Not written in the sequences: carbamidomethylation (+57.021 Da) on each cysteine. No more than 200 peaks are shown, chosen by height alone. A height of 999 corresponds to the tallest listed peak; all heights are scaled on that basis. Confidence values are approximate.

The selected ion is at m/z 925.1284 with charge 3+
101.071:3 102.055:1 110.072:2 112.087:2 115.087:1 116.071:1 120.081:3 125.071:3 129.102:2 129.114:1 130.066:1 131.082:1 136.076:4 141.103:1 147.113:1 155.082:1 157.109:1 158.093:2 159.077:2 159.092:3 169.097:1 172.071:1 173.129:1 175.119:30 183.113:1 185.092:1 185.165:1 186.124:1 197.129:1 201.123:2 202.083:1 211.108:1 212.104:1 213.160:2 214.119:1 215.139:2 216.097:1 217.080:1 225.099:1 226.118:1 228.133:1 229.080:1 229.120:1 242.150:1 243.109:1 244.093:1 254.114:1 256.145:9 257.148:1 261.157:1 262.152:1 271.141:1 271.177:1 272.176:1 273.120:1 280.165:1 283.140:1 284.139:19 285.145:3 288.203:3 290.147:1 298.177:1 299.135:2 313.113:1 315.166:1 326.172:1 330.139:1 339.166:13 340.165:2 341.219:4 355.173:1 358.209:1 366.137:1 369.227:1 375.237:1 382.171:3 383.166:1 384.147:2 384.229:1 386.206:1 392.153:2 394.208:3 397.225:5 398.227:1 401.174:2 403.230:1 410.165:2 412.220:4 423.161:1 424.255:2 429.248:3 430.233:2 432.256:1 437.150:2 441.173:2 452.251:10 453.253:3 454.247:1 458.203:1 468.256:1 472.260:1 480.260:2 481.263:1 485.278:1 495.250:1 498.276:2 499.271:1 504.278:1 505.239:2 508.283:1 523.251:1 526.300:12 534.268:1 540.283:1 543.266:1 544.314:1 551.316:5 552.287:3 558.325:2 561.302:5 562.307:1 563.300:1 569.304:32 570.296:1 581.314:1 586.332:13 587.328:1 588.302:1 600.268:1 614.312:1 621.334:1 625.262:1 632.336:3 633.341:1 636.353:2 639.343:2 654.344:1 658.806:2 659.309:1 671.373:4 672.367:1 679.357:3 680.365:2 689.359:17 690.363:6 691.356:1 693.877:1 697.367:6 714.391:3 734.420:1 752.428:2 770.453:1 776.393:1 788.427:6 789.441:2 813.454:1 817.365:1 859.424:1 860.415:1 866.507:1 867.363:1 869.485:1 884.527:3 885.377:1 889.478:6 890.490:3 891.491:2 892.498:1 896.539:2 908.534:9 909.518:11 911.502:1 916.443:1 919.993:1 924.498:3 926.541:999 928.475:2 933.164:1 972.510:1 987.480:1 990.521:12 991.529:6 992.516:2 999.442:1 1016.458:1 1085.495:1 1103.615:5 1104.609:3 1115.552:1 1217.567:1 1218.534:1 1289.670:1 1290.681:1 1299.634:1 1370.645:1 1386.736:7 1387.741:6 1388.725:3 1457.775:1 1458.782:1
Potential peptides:
1. SAGNAGPSSSSLSNVAPWITTVGAGTLDR - confident
Calculated monoisotopic mass: 2772.3678 Da | Error: -1.6 ppm | Precursor neutral mass: 2772.363 Da
Peak identities: 175.119 y1 | 689.359 y7 | 990.521 y10 | 1386.736 y13 | 1387.741 y13 iso1 | 991.529 y10 iso1 | 788.427 y8 | 889.478 y9 | 690.363 y7 iso1 | 561.302 y5 | 1103.615 y11 | 397.225 internal-PWI | 632.336 y6 | 159.092 W immonium | 1104.609 y11 iso1 | 890.490 y9 iso1 | 401.174 b5 | 158.093 y1-NH3 | 384.147 b5-NH3 | 159.077 b2 | 112.087 R-NH3 immonium | 441.173 b6-NH3 | 891.491 y9 iso2 | 504.278 y4 | 226.118 internal-AGP | 383.166 b5-H2O | 398.227 internal-PWI iso1 | 216.097 b3 | 290.147 y2 | 1289.670 y12 | 633.341 y6 iso1 | 892.498 y9 iso3 | 562.307 y5 iso1 | 131.082 a2 | 228.133 internal-VGA | 693.877 y13++ | 330.139 b4 | 403.230 y3 | 1290.681 y12 iso1 | 885.377 b11-H2O | 129.114 R immonium | 454.247 internal-VAPW | 157.109 y1-H2O | 625.262 b8-NH3 | 315.166 internal-LSN | 1458.782 y14 iso1 | 243.109 internal-AGN | 1299.634 y27-NH3++ | 1457.775 y14 | 458.203 b6 | 273.120 y2-NH3 | 1085.495 b13-H2O | 313.113 b4-NH3 | 1016.458 b12 | 972.510 y10-H2O | 386.206 y3-NH3 | 999.442 b12-NH3

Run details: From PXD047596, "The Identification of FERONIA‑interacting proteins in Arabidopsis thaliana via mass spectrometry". Organism(s): Arabidopsis thaliana. Proteolysis: trypsin. The instrument in this experiment was Q Exactive HF-X; ions were fragmented by HCD.